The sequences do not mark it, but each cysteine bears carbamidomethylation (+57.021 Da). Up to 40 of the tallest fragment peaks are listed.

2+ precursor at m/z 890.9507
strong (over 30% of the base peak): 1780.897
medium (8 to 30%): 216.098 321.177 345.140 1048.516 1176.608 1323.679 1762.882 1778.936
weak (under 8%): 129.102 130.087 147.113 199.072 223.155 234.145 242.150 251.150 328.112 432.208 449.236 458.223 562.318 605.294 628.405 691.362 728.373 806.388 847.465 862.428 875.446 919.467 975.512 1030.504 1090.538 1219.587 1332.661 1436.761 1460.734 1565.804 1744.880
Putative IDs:
* SQELFKELDEIQSSK 0.99
Mods: none
Formula: C77H125N19O29
Cleavages seen: 13 of 14
Protein match: (S)-3-amino-2-methylpropionate transaminase (NEMVEDRAFT_v1g227385, A7SPT6)
Protein's organism: Nematostella vectensis
Labelled peaks: {"147.113": "y1", "234.145": "y2", "321.177": "y3", "449.236": "y4", "562.318": "y5", "691.362": "y6", "806.388": "y7", "919.467": "y8", "1048.516": "y9", "1176.608": "y10", "1323.679": "y11", "1436.761": "y12", "1565.804": "y13", "216.098": "b2", "345.140": "b3", "458.223": "b4", "605.294": "b5", "862.428": "b7", "975.512": "b8", "1090.538": "b9", "1219.587": "b10", "1332.661": "b11", "1460.734": "b12", "129.102": "y1-H2O", "130.087": "y1-NH3", "432.208": "y4-NH3", "1030.504": "y9-H2O", "199.072": "b2-NH3", "328.112": "b3-NH3", "1780.897": "precursor", "242.150": "int. IQ"}

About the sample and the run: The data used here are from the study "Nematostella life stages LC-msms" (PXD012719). This one is from Nematostella vectensis. The proteins were cleaved with trypsin. The instrument was Q Exactive. These are deconvoluted peaks, so an ion of higher charge, the precursor included, can appear at its 1+ m/z.